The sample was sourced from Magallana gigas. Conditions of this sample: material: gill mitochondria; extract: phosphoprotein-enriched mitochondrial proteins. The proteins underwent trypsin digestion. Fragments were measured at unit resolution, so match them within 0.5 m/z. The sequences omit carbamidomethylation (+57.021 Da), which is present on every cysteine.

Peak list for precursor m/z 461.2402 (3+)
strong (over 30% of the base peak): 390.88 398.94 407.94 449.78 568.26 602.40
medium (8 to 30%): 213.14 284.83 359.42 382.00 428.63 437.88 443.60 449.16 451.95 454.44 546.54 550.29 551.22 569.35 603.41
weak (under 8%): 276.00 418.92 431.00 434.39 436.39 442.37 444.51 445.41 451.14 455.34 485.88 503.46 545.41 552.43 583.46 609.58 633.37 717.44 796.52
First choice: TQHSNPDGSVVIK, probability 99%
Elemental formula: C58H96N18O21
Precursor mass error: -0.7 ppm
Backbone bonds with an ion: 4 of 12
From protein: Zinc transporter ZIP9-B (CGI_10020242, K1R4Q5)
What each peak is:
545.41	y5
602.40	y6 +G
717.44	y7 +D
407.94	y8++ +P
568.26	b5
284.83	b5++
390.88	b7++ +PD
796.52	y8-H2O
398.94	y8-H2O++
213.14	b2-NH3
436.39	b4-H2O
550.29	b5-H2O
551.22	b5-NH3
382.00	b7-H2O++
359.42	y3 or y7++
454.44	b4 or b9-NH3++
569.35	b5 iso1
603.41	y6 iso1